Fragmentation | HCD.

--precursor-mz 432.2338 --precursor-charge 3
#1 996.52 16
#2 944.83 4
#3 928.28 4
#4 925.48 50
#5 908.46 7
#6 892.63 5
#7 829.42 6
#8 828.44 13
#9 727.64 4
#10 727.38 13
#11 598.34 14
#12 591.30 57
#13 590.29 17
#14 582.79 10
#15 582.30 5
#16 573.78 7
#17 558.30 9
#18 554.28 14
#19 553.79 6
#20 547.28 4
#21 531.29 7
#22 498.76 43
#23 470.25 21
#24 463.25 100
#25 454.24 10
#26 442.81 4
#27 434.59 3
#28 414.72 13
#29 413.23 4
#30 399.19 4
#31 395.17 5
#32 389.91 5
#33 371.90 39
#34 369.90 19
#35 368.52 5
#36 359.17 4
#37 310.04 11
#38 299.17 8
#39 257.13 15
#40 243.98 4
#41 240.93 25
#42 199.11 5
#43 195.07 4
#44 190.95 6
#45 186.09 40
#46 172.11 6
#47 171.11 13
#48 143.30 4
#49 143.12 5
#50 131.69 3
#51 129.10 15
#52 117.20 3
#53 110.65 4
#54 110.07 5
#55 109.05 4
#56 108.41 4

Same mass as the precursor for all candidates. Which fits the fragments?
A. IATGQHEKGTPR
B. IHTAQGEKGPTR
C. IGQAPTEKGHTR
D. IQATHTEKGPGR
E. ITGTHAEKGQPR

The answer is C, IGQAPTEKGHTR. How many b and y ions does each candidate match? 1 for A, 1 for B, 13 for C, 1 for D and 1 for E.

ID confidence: near certain
Peak labels: 110.07 H immonium, 143.12 a(2), 171.11 b(2), 186.09 int(GQ), 199.11 int(PT), 257.13 int(GQA), 299.17 b(3), 399.19 int(APTE), 413.23 y(3), 414.72 y(7)++, 454.24 y(8)-H2O++, 463.25 y(8)++, 470.25 y(4), 498.76 y(9)++, 553.79 y(10)-H2O++, 554.28 y(10)-NH3++, 582.30 y(11)-H2O++, 582.79 y(11)-NH3++, 591.30 y(11)++, 598.34 y(5), 727.38 y(6), 828.44 y(7), 908.46 y(8)-NH3, 925.48 y(8), 996.52 y(9)